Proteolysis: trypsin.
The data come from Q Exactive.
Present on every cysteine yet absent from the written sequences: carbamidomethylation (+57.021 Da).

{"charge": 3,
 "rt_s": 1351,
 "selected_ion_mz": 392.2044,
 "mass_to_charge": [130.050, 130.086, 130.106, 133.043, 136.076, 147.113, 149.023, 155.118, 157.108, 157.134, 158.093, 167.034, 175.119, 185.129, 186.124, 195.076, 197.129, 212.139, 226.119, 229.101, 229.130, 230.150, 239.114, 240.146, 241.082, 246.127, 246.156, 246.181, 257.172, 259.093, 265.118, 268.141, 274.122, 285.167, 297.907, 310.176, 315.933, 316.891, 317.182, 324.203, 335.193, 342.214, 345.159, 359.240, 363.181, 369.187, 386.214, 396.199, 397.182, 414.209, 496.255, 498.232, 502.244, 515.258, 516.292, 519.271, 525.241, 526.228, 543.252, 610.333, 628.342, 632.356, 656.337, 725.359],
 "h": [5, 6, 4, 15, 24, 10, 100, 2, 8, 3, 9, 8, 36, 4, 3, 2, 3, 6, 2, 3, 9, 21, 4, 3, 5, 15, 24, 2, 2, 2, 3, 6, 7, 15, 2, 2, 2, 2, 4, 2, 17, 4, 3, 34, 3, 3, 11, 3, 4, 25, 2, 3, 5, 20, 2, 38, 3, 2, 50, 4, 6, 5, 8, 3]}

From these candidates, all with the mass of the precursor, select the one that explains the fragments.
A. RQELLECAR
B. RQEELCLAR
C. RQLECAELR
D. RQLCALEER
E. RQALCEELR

(B)
In terms of matched b and y ions, the counts are 4 for A, 9 for B, 2 for C, 2 for D and 2 for E.

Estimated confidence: 0.99
Annotation:
* 133.04 = immonium C(cam)
* 157.11 = y1-H2O
* 157.13 = LA-CO internal
* 158.09 = y1-NH3
* 175.12 = y1
* 185.13 = LA internal
* 229.13 = y2-NH3
* 241.08 = EE-H2O internal
* 246.13 = LC-CO internal
* 246.16 = y2
* 257.17 = a2
* 259.09 = EE internal
* 268.14 = b2-NH3
* 274.12 = LC internal
* 285.17 = b2
* 342.21 = y3-NH3
* 345.16 = CLA internal
* 359.24 = y3
* 386.21 = a3
* 396.20 = b3-H2O
* 397.18 = b3-NH3
* 414.21 = b3
* 502.24 = y4-NH3
* 515.26 = a4
* 519.27 = y4
* 525.24 = b4-H2O
* 526.23 = b4-NH3
* 543.25 = b4
* 628.34 = a5
* 632.36 = y5
* 656.34 = b5